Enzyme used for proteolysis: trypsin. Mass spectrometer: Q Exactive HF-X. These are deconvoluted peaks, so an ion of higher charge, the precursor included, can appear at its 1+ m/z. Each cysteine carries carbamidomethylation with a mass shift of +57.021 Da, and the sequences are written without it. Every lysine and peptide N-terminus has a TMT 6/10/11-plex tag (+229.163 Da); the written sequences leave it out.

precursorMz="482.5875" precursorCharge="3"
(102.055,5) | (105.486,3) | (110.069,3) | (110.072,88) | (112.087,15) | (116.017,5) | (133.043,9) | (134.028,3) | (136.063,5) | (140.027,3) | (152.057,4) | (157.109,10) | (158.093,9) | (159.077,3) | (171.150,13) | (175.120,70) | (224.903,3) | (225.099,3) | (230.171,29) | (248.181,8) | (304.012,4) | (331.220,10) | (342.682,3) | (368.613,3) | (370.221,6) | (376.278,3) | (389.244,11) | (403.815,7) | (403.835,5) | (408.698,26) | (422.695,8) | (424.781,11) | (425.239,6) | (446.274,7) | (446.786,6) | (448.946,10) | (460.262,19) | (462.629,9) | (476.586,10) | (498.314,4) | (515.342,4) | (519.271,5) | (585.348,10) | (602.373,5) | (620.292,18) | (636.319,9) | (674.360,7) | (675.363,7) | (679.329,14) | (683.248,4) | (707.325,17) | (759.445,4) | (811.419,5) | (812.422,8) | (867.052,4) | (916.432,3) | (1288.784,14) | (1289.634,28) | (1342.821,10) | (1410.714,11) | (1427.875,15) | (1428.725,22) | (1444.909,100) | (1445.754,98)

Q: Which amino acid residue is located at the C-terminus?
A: Arginine (R).

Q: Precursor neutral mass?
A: The m/z less the proton mass (1.00728), all multiplied by 3, is 1444.741 Da.

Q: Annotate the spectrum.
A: y1 at 175.120, y4 at 515.342, y5 at 602.373, y6++ at 370.221, b1 at 331.220, b2 at 460.262, b3 at 620.292, b4 at 707.325, b5++ at 422.695, b9++ at 636.319, y1-H2O at 157.109, y1-NH3 at 158.093, y4-NH3 at 498.314, y5-NH3 at 585.348, a4 at 679.329, p-H2O+++ at 476.586, p at 1445.754, E immonium at 102.055, H immonium at 110.072, R-NH3 immonium at 112.087, C(cam) immonium at 133.043, cleaved tag at 230.171

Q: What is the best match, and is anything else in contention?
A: TECSHSALRR
Confidence in the match: high, 99%